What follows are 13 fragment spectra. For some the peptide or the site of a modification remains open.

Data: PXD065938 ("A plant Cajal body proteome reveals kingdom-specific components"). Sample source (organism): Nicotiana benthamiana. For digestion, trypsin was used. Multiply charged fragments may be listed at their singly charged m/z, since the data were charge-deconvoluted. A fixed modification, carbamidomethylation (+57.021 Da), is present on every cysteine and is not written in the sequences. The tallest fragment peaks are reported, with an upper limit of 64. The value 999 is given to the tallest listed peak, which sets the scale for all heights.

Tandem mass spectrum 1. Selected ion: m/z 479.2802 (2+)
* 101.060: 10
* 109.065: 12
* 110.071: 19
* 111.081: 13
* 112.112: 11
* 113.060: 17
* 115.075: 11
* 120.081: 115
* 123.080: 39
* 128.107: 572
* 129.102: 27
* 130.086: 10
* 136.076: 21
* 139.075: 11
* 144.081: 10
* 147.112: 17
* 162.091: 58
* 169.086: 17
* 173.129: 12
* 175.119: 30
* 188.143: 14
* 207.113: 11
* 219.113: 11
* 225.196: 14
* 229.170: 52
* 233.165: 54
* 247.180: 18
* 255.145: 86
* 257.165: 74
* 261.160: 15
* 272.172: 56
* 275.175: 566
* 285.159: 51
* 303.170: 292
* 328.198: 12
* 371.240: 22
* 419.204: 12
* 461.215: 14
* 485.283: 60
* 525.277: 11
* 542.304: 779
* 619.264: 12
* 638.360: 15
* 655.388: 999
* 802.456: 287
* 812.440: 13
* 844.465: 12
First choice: (ac)-LFIGNVPR (fair)
Fragment annotation:
- y6, 655.388
- y5, 542.304
- a1, 128.107
- a2, 275.175
- b2, 303.170
- y7, 802.456
- imm F, 120.081
- y2-NH3, 255.145
- y4, 485.283
- y2, 272.172
- internal-FI-CO, 233.165
- b2-H2O, 285.159
- y1, 175.119
- y3, 371.240
- y6-NH3, 638.360
- internal-FI, 261.160
- y6++, 328.198
- y5-NH3, 525.277

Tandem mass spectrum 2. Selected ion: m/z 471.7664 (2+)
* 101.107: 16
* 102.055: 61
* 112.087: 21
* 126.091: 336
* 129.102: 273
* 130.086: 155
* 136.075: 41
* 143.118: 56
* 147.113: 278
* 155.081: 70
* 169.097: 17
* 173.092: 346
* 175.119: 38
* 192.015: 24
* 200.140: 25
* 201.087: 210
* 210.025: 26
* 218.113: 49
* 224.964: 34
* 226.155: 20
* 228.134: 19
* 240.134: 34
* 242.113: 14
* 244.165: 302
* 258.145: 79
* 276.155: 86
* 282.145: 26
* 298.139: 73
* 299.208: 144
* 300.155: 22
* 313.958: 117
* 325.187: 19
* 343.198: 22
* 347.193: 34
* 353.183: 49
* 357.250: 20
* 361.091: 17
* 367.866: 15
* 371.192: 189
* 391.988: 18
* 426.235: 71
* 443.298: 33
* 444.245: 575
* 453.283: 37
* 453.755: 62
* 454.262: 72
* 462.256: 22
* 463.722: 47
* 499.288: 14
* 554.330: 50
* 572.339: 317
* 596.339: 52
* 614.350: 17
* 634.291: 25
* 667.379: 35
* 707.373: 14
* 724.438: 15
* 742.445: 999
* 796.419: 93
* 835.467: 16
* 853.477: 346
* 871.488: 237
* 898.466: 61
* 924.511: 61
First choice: AEK(ac)KPAEK (good)
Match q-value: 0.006 | Order taken from the database: none
Fragment annotation:
- y6, 742.445
- y4, 444.245
- a2, 173.092
- y7-H2O, 853.477
- imm K(ac)-NH3, 126.091
- y5, 572.339
- y1, 147.113
- y1-H2O, 129.102
- y7, 871.488
- b2, 201.087
- b3, 371.192
- y1-NH3, 130.086
- internal-K(ac)K, 299.208
- b7, 796.419
- y2, 276.155
- y2-H2O, 258.145
- internal-PAE, 298.139
- y4-H2O, 426.235
- imm E, 102.055
- imm K(ac), 143.118
- b5, 596.339
- y5-H2O, 554.330
- b3-H2O, 353.183
- b6, 667.379
- y3, 347.193
- internal-EK(ac)-H2O, 282.145
- internal-EK(ac), 300.155
- a3, 343.198
- internal-KP, 226.155
- b6-H2O++, 325.187
- internal-PA, 169.097
- imm K, 101.107
- y6-H2O, 724.438
- b4, 499.288

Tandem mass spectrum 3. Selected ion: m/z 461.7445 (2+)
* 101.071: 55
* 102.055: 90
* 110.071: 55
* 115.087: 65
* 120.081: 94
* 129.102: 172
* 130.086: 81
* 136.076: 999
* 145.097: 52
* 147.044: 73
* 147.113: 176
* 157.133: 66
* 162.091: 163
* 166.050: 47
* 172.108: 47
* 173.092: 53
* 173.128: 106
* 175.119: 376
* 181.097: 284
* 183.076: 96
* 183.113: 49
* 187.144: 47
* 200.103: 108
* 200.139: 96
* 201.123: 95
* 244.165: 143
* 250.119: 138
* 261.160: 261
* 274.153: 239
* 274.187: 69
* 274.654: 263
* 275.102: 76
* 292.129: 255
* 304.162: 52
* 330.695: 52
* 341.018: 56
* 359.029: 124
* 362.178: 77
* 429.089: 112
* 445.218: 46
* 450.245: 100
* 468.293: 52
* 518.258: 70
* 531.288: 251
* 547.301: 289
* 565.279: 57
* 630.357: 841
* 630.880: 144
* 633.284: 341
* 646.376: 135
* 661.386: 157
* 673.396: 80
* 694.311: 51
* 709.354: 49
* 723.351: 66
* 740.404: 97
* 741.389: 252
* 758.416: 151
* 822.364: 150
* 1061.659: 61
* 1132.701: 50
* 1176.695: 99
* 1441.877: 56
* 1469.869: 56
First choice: YQVNIER at M+1 (firm)
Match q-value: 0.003 | Order taken from the database: N4-I5
Fragment annotation:
- imm Y, 136.076
- y5, 630.357
- y1, 175.119
- b2, 292.129
- y6-NH3, 741.389
- y4, 531.288
- y6, 758.416
- y6-H2O, 740.404
- imm E, 102.055
- b2-NH3, 275.102
- imm Q, 101.071
- y2, 304.162

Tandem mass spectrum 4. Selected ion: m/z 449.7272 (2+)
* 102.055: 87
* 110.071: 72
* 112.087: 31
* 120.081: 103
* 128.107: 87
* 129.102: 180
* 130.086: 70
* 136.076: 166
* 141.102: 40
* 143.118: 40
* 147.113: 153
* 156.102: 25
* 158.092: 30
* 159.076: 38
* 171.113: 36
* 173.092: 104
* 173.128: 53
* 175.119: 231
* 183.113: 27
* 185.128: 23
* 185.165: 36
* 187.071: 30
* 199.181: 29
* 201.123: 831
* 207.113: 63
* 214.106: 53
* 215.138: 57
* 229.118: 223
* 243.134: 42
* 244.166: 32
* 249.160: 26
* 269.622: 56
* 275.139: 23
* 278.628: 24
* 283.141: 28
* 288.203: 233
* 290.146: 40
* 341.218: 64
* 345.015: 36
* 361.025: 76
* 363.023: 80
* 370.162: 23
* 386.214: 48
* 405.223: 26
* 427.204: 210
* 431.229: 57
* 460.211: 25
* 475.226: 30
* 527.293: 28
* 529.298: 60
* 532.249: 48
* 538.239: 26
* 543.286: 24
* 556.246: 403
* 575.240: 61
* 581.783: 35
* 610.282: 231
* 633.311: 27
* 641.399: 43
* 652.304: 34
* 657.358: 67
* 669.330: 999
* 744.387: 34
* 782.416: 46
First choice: DILEHDR at M+1 (firm)
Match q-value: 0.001 | Order taken from the database: none
Fragment annotation:
- y5, 669.330
- a2, 201.123
- y4, 556.246
- y1, 175.119
- b2, 229.118
- y3, 427.204
- imm E, 102.055
- imm H, 110.071
- internal-LE-CO, 215.138
- y4-H2O++, 269.622
- y6, 782.416
- internal-LE, 243.134
- y2, 290.146
- y5-NH3, 652.304
- imm R-NH3, 112.087
- y1-NH3, 158.092
- y4-H2O, 538.239
- y4++, 278.628

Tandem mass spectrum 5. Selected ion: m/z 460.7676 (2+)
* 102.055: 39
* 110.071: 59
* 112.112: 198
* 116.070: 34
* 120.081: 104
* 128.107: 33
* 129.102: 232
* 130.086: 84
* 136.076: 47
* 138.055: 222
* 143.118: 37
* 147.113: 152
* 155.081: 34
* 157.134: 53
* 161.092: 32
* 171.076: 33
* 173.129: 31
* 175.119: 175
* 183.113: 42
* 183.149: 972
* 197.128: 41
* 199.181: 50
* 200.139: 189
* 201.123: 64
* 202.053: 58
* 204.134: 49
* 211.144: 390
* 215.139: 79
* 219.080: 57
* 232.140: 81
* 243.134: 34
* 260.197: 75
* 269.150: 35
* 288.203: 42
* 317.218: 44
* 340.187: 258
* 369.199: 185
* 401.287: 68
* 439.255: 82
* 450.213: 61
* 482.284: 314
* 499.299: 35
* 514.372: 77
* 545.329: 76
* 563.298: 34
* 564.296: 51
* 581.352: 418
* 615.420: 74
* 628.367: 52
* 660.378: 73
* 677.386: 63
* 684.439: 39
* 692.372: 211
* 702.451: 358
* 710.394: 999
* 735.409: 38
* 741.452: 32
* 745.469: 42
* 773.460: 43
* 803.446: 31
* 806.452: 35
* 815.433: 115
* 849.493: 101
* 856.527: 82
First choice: (+26)-ALEVIHGR (fair)
Fragment annotation:
- y6, 710.394
- a2, 183.149
- y5, 581.352
- b2, 211.144
- y4, 482.284
- b3, 340.187
- y3, 369.199
- y1, 175.119
- b4, 439.255
- y2, 232.140
- internal-LE-CO, 215.139
- imm H, 110.071
- imm E, 102.055
- y7-NH3, 806.452
- internal-LE, 243.134

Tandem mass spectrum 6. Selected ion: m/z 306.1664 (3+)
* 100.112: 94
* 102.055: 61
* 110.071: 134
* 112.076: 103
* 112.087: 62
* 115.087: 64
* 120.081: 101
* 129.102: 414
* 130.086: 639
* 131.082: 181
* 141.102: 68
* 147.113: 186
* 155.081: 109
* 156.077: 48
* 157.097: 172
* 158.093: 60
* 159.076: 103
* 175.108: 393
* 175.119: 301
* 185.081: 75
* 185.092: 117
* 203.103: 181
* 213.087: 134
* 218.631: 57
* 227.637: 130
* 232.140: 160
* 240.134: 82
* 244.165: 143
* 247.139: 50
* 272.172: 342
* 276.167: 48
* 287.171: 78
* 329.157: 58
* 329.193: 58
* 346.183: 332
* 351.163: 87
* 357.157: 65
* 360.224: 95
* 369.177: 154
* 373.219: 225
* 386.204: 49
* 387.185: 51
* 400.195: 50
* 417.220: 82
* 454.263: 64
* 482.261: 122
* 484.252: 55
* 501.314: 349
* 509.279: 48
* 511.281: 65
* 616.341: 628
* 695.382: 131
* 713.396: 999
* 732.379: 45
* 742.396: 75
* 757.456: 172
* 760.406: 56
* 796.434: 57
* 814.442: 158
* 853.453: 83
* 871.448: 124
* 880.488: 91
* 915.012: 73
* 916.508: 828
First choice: TTPDKTPR at M+1 (good)
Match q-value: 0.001 | Order taken from the database: none
Fragment annotation:
- y6, 713.396
- y5, 616.341
- a2, 175.108
- y4, 501.314
- y2, 272.172
- y1, 175.119
- y3, 373.219
- b2, 203.103
- y7, 814.442
- y6-H2O, 695.382
- b2-H2O, 185.092
- imm R-NH3, 112.087
- y1-NH3, 158.093
- y7-H2O, 796.434

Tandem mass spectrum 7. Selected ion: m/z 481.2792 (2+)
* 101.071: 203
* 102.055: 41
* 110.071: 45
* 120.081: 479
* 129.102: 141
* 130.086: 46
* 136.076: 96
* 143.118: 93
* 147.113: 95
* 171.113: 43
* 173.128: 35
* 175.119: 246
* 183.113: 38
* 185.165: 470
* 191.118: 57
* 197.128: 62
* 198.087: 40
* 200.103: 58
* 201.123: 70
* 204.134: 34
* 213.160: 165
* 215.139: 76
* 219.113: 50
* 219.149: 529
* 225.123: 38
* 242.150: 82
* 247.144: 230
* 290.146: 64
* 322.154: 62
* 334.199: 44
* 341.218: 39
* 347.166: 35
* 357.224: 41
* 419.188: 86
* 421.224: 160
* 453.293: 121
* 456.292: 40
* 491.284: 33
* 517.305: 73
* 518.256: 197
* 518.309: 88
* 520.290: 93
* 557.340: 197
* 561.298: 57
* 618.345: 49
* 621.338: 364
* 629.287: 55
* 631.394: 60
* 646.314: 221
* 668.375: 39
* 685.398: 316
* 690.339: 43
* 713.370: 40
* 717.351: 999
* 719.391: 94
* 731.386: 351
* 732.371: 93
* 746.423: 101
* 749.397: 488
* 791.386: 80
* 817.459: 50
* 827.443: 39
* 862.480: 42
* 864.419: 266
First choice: VLQTVVM(ox)R (firm)
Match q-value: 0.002 | Order taken from the database: none
Fragment annotation:
- y6, 749.397
- a2, 185.165
- y5, 621.338
- y6-H2O, 731.386
- y6-CH4SO, 685.398
- y1, 175.119
- imm Q, 101.071
- y5-CH4SO, 557.340
- b2, 213.160
- y3, 421.224
- y6-NH3, 732.371
- y4, 520.290
- y2, 322.154
- y7, 862.480
- y3-CH4SO, 357.224
- y4-CH4SO, 456.292
- b3, 341.218

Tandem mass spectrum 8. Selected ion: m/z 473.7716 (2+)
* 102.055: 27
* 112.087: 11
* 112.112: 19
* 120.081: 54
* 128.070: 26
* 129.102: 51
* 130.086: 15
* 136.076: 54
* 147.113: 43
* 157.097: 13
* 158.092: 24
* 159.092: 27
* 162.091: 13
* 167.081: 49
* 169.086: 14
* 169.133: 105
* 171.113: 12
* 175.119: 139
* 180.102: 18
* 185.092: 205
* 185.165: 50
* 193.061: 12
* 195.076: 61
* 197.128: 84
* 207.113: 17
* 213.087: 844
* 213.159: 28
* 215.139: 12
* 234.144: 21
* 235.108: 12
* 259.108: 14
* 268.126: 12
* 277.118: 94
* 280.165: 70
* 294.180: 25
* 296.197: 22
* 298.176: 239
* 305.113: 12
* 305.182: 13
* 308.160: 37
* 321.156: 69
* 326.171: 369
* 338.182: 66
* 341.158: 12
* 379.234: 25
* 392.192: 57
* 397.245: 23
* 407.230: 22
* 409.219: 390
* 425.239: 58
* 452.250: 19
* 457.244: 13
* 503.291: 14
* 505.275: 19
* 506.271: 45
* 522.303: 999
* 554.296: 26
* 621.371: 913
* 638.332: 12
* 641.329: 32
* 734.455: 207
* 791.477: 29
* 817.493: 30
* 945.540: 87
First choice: (+26)-EGLVIAYR (good)
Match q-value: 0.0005 | Order taken from the database: none
Fragment annotation:
- y4, 522.303
- y5, 621.371
- b2, 213.087
- y3, 409.219
- b3, 326.171
- a3, 298.176
- y6, 734.455
- a2, 185.092
- y1, 175.119
- y2-NH3, 321.156
- y2, 338.182
- b2-H2O, 195.076
- b4, 425.239
- y3-NH3, 392.192
- imm Y, 136.076
- internal-LV-CO, 185.165
- b3-H2O, 308.160
- y7, 791.477
- internal-LV, 213.159
- imm E, 102.055
- a1, 128.070
- y1-NH3, 158.092
- a4, 397.245
- b4-H2O, 407.230
- y4-NH3, 505.275
- internal-AY-CO, 207.113
- internal-AY, 235.108
- internal-GL, 171.113
- imm R-NH3, 112.087

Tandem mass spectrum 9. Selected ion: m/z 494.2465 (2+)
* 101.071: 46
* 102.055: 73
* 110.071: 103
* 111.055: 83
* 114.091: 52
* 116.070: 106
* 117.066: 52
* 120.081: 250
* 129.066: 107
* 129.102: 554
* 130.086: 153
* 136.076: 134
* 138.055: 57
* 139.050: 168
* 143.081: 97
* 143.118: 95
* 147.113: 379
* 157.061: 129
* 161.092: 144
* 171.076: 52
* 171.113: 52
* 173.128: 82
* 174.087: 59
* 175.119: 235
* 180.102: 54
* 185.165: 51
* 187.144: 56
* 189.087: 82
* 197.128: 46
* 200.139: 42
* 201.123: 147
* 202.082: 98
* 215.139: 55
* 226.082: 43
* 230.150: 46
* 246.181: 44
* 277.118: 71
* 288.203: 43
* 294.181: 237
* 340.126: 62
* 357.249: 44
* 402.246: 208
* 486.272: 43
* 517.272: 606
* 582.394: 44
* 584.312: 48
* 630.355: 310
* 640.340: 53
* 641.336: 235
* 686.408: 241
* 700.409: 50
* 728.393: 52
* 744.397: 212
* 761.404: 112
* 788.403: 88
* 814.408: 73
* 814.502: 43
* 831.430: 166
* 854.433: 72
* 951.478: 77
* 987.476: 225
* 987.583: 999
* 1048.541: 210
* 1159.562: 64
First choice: (ac)-GGSNIDNIR (good)
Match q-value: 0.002 | Order taken from the database: G1-G2
Fragment annotation:
- y4, 517.272
- y5, 630.355
- y1, 175.119
- y6, 744.397
- y3, 402.246
- b2-H2O, 139.050
- y7, 831.430
- b2, 157.061
- a2, 129.066
- y7-NH3, 814.408
- b4-H2O, 340.126
- b3-H2O, 226.082
- y2, 288.203

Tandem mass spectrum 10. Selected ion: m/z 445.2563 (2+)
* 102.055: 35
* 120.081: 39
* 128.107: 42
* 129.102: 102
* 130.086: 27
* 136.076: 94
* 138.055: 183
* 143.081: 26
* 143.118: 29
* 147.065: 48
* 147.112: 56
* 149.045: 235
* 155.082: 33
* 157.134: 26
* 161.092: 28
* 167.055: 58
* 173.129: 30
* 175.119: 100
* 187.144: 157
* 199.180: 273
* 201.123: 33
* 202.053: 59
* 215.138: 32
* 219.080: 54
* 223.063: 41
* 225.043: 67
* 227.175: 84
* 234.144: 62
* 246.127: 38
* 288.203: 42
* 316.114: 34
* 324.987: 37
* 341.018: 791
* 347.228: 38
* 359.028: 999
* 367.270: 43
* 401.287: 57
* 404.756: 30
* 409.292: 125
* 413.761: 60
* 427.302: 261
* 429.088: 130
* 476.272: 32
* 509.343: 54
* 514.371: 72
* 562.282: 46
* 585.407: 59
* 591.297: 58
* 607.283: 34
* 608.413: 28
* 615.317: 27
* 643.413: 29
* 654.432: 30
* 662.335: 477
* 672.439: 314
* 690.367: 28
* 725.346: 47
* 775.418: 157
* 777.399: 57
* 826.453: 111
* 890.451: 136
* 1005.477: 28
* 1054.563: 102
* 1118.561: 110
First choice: LLADELSK at M+1 (firm)
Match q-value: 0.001 | Order taken from the database: none
Fragment annotation:
- y6, 662.335
- a2, 199.180
- y7, 775.418
- y1-H2O, 129.102
- b2, 227.175
- y2, 234.144
- y5, 591.297
- y1, 147.112
- y3, 347.228
- imm E, 102.055
- y4, 476.272
- y1-NH3, 130.086

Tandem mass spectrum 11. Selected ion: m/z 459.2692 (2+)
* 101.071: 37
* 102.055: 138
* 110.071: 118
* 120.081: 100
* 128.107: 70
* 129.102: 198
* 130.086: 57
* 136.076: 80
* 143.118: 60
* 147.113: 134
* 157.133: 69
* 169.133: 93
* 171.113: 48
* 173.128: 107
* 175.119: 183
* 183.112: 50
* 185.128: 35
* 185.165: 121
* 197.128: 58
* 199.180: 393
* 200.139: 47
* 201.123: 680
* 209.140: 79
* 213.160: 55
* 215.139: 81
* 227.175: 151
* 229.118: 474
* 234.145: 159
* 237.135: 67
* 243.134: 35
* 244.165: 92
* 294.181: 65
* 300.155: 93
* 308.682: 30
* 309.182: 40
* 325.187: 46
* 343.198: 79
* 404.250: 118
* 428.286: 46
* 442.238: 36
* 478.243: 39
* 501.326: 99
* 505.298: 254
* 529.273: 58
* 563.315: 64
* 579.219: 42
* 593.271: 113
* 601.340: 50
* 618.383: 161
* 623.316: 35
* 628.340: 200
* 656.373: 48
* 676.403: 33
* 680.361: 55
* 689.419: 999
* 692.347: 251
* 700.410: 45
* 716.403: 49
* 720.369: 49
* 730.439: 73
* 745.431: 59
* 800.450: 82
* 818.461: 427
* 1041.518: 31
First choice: VEALTGISK (firm)
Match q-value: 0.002 | Order taken from the database: G6-I7
Fragment annotation:
- y7, 689.419
- a2, 201.123
- b2, 229.118
- y8, 818.461
- y5, 505.298
- y1-H2O, 129.102
- y6, 618.383
- y2, 234.145
- imm E, 102.055
- y1, 147.113
- y4, 404.250
- b3, 300.155
- y8-H2O, 800.450
- internal-LT, 215.139
- internal-ALTG, 343.198
- internal-AL-CO, 157.133
- internal-GI-CO, 143.118
- internal-LT-H2O, 197.128
- y1-NH3, 130.086
- internal-GI, 171.113
- internal-AL, 185.128

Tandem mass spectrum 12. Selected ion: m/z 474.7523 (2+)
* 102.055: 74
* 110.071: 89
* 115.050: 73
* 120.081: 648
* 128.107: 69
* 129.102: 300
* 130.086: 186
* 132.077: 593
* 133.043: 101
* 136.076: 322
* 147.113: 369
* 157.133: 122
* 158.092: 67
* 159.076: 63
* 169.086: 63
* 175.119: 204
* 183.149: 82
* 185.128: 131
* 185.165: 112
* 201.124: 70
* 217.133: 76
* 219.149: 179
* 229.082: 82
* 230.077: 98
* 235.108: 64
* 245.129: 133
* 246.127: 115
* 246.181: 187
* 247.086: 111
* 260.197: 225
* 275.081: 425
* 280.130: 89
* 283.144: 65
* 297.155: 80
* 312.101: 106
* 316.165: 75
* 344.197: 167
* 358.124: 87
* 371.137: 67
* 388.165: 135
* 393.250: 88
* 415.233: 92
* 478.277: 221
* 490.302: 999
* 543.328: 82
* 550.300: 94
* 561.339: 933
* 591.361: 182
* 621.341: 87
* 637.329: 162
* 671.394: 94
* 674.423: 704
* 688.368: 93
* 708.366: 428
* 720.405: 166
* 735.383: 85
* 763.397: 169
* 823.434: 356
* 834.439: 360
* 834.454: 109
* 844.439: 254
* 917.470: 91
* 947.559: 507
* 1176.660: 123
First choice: NCLAPFVK (firm)
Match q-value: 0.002 | Order taken from the database: none
Fragment annotation:
- y4, 490.302
- y5, 561.339
- y6, 674.423
- imm F, 120.081
- b2, 275.081
- y1, 147.113
- y1-H2O, 129.102
- y2, 246.181
- y1-NH3, 130.086
- internal-PFV, 344.197
- b3, 388.165
- a2, 247.086
- y7, 834.454
- imm C(cam), 133.043
- internal-APFV, 415.233
- y3, 393.250
- internal-APF, 316.165
- b3-NH3, 371.137

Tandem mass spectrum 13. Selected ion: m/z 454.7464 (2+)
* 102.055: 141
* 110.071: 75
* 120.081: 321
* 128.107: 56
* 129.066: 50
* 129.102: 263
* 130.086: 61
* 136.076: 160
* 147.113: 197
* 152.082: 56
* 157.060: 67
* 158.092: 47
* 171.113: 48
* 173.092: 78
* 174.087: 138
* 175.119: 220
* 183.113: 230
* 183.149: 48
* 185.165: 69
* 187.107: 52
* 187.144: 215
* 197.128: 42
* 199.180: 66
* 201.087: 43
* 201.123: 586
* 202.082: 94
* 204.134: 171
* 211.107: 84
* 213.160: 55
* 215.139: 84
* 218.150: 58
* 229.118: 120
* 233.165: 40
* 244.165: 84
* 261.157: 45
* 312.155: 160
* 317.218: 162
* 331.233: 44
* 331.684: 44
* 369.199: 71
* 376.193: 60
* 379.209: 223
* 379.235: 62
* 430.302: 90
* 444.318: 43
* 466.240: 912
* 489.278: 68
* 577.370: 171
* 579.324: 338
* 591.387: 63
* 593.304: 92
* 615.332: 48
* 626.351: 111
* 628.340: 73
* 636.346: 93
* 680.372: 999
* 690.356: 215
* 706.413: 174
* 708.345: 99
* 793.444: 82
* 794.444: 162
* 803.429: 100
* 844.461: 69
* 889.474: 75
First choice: NSEFLLGK at M+1 (good)
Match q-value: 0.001 | Order taken from the database: none
Fragment annotation:
- imm F, 120.081
- y1-H2O, 129.102
- y1, 147.113
- y6, 706.413
- y5, 577.370
- y2, 204.134
- y7 13C, 794.444
- y3, 317.218
- imm E, 102.055
- a2, 174.087
- b2, 202.082
- y4, 430.302
- y7, 793.444
- y1-NH3, 130.086
- y2-NH3, 187.107
Looks chimeric with: EVTLSGFR, charge 2, m/z 454.75; its peaks: y1 175.119, b2 229.118, y3 379.209, y4 466.240, y5 579.324, y6 680.372